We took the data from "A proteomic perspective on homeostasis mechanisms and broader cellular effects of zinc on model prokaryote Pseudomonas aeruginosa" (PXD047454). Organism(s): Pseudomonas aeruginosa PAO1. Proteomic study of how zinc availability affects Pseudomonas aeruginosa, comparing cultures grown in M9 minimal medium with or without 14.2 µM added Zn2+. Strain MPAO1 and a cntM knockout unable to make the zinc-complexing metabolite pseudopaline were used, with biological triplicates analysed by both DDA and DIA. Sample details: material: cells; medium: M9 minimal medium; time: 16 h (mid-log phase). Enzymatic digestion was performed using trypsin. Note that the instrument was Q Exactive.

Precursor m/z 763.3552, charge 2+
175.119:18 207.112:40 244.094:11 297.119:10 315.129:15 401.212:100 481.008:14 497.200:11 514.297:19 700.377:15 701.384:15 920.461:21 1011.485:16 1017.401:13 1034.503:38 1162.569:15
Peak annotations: 175.119 -> y1 +R, 401.212 -> y3 +PE, 514.297 -> y4 +L, 700.377 -> y5 +W, 920.461 -> y7 +GY, 1034.503 -> y8 +N, 1162.569 -> y9 +Q, 207.112 -> a2
Candidate peptides:
- YAEQNGYWLPER (almost certain, 99%)
PTMs: none; Molecular formula: C70H96N18O21; Monoisotopic mass: 1524.6997 Da; Mass error: -2.6 ppm; Cleavages seen: 7 of 11; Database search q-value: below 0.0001; Source protein: Outer-membrane lipoprotein LolB (lolB, P42812); Protein's organism: Pseudomonas aeruginosa; Order taken from the database: Y1-E3, G6-Y7, P10-E11